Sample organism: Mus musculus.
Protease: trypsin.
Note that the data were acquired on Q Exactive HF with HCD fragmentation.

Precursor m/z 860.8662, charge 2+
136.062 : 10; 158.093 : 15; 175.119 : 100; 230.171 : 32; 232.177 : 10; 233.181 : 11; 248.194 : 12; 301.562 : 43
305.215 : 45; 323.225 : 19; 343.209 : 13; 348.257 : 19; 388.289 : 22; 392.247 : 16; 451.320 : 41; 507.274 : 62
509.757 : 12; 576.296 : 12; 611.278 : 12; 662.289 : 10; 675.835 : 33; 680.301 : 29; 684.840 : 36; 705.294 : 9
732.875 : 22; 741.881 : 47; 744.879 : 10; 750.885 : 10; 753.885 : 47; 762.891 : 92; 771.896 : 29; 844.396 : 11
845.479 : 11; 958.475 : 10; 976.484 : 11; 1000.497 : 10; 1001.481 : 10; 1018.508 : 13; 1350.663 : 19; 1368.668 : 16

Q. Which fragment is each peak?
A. y1-NH3 158.093; y1 175.119; intact tag 305.215; b1 392.247; b2 507.274; b3-H3PO4 576.296; y5 611.278; y6-H3PO4 680.301; b5-H3PO4 845.479

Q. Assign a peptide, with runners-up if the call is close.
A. [+304.2071]-SDS[+79.9663]LRS[+79.9663]FSSDR [strong] / [+304.2071]-SDS[+79.9663]LRSFSS[+79.9663]DR [very weak]
Too few site-determining ions to place the modification firmly.

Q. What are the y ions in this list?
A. y1 and y5.

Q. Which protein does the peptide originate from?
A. Ankyrin-2 (Ank2, Q8C8R3), residues 896 to 906.

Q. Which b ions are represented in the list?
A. b1 and b2.